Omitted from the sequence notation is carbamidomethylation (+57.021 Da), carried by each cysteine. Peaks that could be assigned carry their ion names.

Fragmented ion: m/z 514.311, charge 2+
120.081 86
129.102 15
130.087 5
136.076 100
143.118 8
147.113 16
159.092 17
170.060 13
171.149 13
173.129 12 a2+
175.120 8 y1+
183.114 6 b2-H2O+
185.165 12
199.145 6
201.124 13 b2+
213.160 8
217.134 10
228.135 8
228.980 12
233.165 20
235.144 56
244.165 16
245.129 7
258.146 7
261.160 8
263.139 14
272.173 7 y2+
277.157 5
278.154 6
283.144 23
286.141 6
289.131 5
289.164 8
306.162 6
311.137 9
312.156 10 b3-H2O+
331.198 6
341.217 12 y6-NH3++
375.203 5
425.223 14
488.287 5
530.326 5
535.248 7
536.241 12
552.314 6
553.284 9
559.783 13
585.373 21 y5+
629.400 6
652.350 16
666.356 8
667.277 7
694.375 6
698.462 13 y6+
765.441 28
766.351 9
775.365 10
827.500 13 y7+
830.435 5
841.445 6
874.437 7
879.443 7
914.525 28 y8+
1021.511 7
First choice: ISELSLLPR [high, 99%]
Modified residues: none; Monoisotopic mass: 1026.6073 Da; Explained intensity: 16%; Cleavages seen: 6 of 8; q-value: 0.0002; Measured neutral mass: 1026.607 Da; Order taken from the database: S5-L7

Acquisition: The proteins had been digested by trypsin. Instrument = Orbitrap Exploris 480; fragmentation = HCD.